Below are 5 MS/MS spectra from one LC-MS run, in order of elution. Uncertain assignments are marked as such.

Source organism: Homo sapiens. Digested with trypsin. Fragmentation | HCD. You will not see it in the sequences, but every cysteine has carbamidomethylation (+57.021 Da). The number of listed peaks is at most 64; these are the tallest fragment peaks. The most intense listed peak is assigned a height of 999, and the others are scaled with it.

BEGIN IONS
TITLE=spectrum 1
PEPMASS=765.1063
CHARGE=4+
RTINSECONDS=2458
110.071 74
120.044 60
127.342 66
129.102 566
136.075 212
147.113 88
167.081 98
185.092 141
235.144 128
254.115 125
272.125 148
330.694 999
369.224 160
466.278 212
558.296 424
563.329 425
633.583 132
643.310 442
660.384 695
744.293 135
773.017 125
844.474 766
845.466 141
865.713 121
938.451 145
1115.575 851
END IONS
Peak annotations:
ion	m/z
y(3) +PPR	369.224
y(4) +P	466.278
y(5) +P	563.329
y(6) +P	660.384
y(6) 2+	330.694
y(8) +PS	844.474
y(11) +PSS	1115.575
y(11) 2+	558.296
int. PS-H2O	167.081
int. PS	185.092
int. PSS-H2O	254.115
int. PSS	272.125
Leading candidate: EM[Oxidation]ASLSVETQSTSSEEMVPSSPSPPPPPR
Confidence: very weak, 30%
Close rivals: EMASLSVETQSTSSEEM[Oxidation]VPSSPSPPPPPR (very weak, 30%)
Too few site-determining ions to place the modification firmly.

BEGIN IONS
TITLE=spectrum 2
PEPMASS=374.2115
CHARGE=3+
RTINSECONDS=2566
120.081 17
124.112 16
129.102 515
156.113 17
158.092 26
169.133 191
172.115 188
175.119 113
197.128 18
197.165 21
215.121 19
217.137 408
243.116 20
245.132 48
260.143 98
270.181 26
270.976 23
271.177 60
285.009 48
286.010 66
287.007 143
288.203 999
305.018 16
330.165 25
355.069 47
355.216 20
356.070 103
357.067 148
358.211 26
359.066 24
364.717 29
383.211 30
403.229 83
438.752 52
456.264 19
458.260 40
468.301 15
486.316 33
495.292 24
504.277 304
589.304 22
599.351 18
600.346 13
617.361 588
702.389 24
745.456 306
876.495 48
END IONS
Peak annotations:
ion	m/z
y(1) +R	175.119
y(2) +L	288.203
y(3) +D	403.229
y(6) +KIT	745.456
y(7) +M	876.495
y(7) 2+	438.752
y(8) 2+ +L	495.292
b(2) +ML	245.132
y(1)-NH3	158.092
y(2)-NH3	271.177
y(6)-NH3 2+	364.717
a(2)	217.137
int. MK	260.143
int. ITD	330.165
int. KITD	458.260
Leading candidate: MLMKITDLR
Confidence: very strong, 99%
Elemental formula: C48H89N13O13S2
Calculated monoisotopic mass: 1119.6144 Da
Error: -1.6 ppm

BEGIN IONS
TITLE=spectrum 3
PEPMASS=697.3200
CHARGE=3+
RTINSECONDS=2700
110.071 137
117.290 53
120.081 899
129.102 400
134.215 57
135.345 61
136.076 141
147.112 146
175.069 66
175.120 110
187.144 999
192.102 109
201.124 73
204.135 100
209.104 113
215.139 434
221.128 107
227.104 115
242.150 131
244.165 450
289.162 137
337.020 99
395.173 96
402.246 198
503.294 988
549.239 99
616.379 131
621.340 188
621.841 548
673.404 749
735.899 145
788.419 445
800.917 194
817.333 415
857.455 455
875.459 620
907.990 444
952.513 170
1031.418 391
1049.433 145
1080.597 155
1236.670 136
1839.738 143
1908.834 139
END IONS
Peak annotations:
ion	m/z
y(1) +R	175.120
y(2) +N	289.162
y(3) +L	402.246
y(4) +T	503.294
y(5) +L	616.379
y(6) +G	673.404
y(7) +D	788.419
y(8) +S	875.459
y(8)-H2O	857.455
b(7)-H2O	817.333
b(9)-H2O	1049.433
int. LT-CO	187.144
int. LT	215.139
int. PE	227.104
immonium F	120.081
immonium Y	136.076
Leading candidate: YTPEQDTMTFSDGLTLNR with an M+1 precursor
Confidence: moderate, 80%
Close rivals: YTPEQ[Deamidated]DTMTFSDGLTLNR (very weak, 5%)
Deamidation and a 13C precursor both add about 1 Da.

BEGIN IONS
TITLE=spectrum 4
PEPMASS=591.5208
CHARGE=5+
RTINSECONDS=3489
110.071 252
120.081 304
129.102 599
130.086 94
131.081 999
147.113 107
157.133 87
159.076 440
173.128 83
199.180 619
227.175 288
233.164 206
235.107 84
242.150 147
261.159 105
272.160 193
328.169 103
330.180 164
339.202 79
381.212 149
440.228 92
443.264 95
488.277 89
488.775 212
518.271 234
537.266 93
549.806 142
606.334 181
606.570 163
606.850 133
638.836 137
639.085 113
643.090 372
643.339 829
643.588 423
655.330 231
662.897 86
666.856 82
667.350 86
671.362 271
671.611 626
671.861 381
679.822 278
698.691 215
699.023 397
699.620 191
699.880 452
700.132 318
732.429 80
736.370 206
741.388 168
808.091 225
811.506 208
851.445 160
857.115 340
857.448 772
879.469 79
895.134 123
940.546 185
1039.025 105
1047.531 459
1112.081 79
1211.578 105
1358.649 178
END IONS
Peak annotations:
ion	m/z
y(1) +K	147.113
y(3) +SF	381.212
y(4) +H	518.271
y(5) +H	655.330
y(5) 2+	328.169
y(10)	1211.578
y(11) +F	1358.649
y(11) 2+	679.822
y(12) 2+ +I	736.370
y(17) 2+	1047.531
y(17) 3+	698.691
y(18) 3+ +K	741.388
y(20) 3+ +SI	808.091
y(21) 3+ +F	857.115
b(2) +SA	159.076
b(3) +I	272.160
b(7)	732.429
y(1)-H2O	129.102
y(1)-NH3	130.086
y(7)-NH3 2+	440.228
y(17)-NH3 2+	1039.025
b(9)-NH3	940.546
a(2)	131.081
int. PLQ	339.202
immonium H	110.071
immonium F	120.081
y(17) 3+ 13C	699.023
y(21) 3+ 13C	857.448
Leading candidate: SAIIFSIKPLQFHIFAEDQLHHSFK
Confidence: very strong, 99%
Elemental formula: C141H209N35O35
Calculated monoisotopic mass: 2952.5650 Da
Error: +0.9 ppm

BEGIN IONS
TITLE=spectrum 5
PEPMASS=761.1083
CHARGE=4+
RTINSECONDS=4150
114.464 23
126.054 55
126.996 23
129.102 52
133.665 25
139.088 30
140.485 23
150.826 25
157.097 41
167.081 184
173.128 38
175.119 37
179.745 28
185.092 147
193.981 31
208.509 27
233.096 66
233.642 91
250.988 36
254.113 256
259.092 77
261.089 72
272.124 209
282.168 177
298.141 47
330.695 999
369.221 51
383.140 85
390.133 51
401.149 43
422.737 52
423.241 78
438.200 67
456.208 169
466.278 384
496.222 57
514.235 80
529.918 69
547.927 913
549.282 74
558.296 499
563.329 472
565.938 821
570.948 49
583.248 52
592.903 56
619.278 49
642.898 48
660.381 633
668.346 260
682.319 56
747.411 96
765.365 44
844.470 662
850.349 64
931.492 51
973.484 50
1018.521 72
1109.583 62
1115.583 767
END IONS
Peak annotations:
ion	m/z
y(1) +R	175.119
y(3) +PP	369.221
y(4) +P	466.278
y(4) 2+	233.642
y(5) +P	563.329
y(5) 2+	282.168
y(6) +P	660.381
y(6) 2+	330.695
y(7) +S	747.411
y(8) +P	844.470
y(8) 2+	422.737
y(9) +S	931.492
y(10) +S	1018.521
y(11) +P	1115.583
y(11) 2+	558.296
b(2) +EM	261.089
b(6)	619.278
y(11)-H2O 2+	549.282
b(4)-H2O	401.149
b(5)-H2O	514.235
a(2)	233.096
int. PS-CO	157.097
int. PS-H2O	167.081
int. PS	185.092
int. PSS-H2O	254.113
int. EE	259.092
int. PSS	272.124
int. EEM	390.133
int. PSSPS	456.208
Leading candidate: EMASLSVETQSTSSEEMVPSSPSPPPPPR
Confidence: strong, 90%
Elemental formula: C127H205N33O49S2
Calculated monoisotopic mass: 3040.4005 Da
Error: +1.2 ppm